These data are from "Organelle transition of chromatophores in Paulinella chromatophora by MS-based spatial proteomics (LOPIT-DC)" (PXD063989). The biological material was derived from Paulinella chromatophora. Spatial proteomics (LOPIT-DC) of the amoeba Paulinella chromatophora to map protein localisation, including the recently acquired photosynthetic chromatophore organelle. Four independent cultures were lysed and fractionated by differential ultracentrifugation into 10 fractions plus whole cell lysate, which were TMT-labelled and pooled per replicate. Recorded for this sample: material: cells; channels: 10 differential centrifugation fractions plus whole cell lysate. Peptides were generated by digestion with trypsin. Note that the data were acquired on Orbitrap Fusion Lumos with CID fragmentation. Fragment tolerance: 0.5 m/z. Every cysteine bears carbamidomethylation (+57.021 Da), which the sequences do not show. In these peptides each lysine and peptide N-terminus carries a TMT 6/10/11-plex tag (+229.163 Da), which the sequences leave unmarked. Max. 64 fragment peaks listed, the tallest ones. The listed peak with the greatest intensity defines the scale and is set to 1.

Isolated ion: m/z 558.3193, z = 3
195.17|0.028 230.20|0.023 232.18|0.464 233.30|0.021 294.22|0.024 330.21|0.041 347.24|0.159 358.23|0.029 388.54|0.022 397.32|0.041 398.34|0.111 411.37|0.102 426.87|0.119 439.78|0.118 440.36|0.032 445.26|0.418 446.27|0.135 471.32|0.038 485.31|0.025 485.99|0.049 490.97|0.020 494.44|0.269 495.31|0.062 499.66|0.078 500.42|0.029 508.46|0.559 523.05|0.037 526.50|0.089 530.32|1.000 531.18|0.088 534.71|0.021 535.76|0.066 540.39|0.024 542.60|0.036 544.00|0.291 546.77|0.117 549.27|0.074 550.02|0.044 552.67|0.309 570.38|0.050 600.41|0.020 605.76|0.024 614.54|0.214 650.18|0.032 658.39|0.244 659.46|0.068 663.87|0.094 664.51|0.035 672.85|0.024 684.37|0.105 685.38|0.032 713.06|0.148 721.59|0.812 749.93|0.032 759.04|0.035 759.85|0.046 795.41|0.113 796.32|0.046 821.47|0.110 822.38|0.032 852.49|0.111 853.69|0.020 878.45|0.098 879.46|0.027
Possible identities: {"QLVNHGHVLVN[Deamidated]GR": "near certain"}
Error: -0.7 ppm
Cleavages seen: 11 of 12
Protein match: 30S ribosomal protein S4 (rps4, B1X5C0)
Stretches of unproven order: V8-L9
Fragment assignments:
232.18,y2+
347.24,y3+
358.23,b1+
398.34,y7++
411.37,b5++
426.87,y8++
439.78,b6++
446.27,y4+
471.32,b2+
508.46,b7++
570.38,b3+
614.54,b9++
658.39,y6+ or y12++
663.87,b10++
684.37,b4+
685.38,b4+ isotope
721.59,b11++
749.93,b12++
795.41,y7+
796.32,y7+ isotope
821.47,b5+
822.38,b5+ isotope
852.49,y8+
878.45,b6+
879.46,b6+ isotope